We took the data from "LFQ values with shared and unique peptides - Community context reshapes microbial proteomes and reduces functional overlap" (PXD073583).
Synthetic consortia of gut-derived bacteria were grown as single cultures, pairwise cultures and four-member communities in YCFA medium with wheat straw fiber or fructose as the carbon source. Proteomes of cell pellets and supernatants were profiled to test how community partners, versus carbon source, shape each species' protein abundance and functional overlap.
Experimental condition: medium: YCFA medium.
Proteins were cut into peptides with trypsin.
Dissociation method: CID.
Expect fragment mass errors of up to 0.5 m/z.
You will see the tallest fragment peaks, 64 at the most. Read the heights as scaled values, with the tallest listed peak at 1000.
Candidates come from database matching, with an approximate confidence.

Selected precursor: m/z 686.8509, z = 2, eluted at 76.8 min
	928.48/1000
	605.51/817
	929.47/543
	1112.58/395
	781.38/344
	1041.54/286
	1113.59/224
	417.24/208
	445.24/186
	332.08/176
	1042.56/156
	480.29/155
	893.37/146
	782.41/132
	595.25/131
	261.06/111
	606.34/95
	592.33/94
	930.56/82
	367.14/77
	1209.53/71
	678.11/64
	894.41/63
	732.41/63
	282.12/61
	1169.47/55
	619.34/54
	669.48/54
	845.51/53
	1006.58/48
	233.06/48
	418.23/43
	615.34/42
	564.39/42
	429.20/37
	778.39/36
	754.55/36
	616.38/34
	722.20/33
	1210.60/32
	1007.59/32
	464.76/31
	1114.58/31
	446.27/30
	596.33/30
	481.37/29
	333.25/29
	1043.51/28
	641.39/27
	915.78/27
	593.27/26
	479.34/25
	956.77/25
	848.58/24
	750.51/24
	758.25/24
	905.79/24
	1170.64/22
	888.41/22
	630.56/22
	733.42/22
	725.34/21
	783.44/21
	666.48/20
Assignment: YPAIFWDIYGK
Assignment confidence: 99%
Modified residues: none
Theoretical neutral mass: 1371.6863 Da
Precursor error: +0.7 ppm
Matched intensity: 81%
Source protein: Helicase HerA-like C-terminal domain-containing protein (SAMN02745229_01983, A0A1M5Z3N8)
Location: 95-105
Protein's organism: Butyrivibrio fibrisolvens
Precursor neutral mass: 1371.687 Da
Stretches of unproven order: G10-K11
Peak annotations:
m/z 233.06: a2
m/z 261.06: b2
m/z 332.08: b3
m/z 367.14: y3
m/z 417.24: a4
m/z 445.24: b4
m/z 446.27: b4 isotope
m/z 464.76: y7^2
m/z 480.29: y4
m/z 481.37: y4 isotope
m/z 592.33: b5
m/z 593.27: b5 isotope
m/z 595.25: y5
m/z 596.33: y5 isotope
m/z 605.51: y10^2
m/z 778.39: b6
m/z 781.38: y6
m/z 782.41: y6 isotope
m/z 893.37: b7
m/z 894.41: b7 isotope
m/z 928.48: y7
m/z 929.47: y7 isotope
m/z 1006.58: b8
m/z 1007.59: b8 isotope
m/z 1041.54: y8
m/z 1042.56: y8 isotope
m/z 1112.58: y9
m/z 1113.59: y9 isotope
m/z 1169.47: b9
m/z 1170.64: b9 isotope